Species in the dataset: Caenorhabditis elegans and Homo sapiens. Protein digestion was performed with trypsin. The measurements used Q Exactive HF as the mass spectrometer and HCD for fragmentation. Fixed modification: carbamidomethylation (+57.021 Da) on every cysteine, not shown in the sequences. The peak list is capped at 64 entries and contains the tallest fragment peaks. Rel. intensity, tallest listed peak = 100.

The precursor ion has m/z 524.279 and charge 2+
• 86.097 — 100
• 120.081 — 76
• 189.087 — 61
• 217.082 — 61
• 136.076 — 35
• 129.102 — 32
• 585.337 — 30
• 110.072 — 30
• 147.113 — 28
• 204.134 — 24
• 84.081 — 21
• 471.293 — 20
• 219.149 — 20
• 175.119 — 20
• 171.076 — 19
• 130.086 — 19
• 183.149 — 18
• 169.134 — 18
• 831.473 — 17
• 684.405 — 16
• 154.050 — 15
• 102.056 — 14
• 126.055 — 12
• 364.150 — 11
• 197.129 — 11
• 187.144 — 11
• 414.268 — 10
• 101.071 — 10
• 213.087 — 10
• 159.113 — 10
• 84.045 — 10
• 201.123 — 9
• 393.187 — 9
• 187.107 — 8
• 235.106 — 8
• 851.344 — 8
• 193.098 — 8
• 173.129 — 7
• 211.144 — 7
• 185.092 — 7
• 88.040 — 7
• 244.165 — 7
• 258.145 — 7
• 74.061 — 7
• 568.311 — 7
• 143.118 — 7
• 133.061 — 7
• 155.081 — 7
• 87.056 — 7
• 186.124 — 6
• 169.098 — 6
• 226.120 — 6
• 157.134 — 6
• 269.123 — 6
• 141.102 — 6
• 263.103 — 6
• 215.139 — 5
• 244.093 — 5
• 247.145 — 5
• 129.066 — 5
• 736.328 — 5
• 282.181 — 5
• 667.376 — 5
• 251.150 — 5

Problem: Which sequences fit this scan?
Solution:
1. SEFVNGPLGK (confidence 99%)

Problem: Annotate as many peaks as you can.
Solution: imm(E-H2O) (84.045); imm(K-NH3) (84.081); imm(L/I) (86.097); imm(N) (87.056); imm(E) (102.056); imm(F) (120.081); y1-H2O (129.102); y1-NH3 (130.086); y1 (147.113); int(GP) (155.081); int(PL-CO) (183.149); y2-H2O (186.124); y2-NH3 (187.107); a2 (189.087); y2 (204.134); int(PL) (211.144); b2 (217.082); int(FV-CO) (219.149); int(FV) (247.145); int(NGP) (269.123); b3 (364.150); y4 (414.268); y5 (471.293); y6-NH3 (568.311); y6 (585.337); y7-NH3 (667.376); y7 (684.405); y8 (831.473)